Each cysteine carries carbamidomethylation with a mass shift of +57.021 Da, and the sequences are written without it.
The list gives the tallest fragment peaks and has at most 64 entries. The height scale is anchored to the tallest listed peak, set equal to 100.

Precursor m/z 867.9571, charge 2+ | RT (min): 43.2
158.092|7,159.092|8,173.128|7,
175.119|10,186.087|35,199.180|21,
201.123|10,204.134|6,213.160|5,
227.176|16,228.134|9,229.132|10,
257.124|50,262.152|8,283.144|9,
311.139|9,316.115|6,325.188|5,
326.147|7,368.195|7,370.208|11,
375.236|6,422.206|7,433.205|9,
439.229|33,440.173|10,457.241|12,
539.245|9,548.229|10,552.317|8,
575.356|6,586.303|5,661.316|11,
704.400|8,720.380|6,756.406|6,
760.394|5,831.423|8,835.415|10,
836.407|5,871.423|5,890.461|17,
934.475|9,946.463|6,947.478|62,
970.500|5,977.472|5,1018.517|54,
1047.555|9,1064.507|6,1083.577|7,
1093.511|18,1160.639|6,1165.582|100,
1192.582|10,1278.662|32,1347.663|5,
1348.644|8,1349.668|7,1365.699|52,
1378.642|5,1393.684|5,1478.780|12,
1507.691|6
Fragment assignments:
mz,ion
175.119,y(1)
262.152,y(2)
375.236,y(3)
575.356,y(5)
704.400,y(6)
890.461,y(8)
947.478,y(9)
1018.517,y(10)
1165.582,y(11)
1278.662,y(12)
1365.699,y(13)
1478.780,y(14)
186.087,b(2)
257.124,b(3)
370.208,b(4)
457.241,b(5)
439.229,b(5)-H2O
552.317,b(6)-H2O
158.092,a(2)
229.132,a(3)
173.128,LS-CO internal
199.180,II-CO internal
201.123,LS internal
227.176,II internal
316.115,GEE internal
Peptide candidates: {"NAALSIFAGGEESIISR": 0.99}
Chemical formula: C75H123N21O26 | Precursor error: +2.8 ppm | Intensity explained: 67% | Backbone bonds with an ion: 13 of 16 | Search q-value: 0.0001

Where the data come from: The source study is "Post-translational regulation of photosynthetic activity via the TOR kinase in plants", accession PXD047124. The specimen is from Nicotiana benthamiana. The sample: material: leaf; treatment: biotin labelling; time: 2 h; extract: streptavidin enrichment of biotinylated proteins. Proteins were digested with trypsin. Acquisition: HCD on Q Exactive.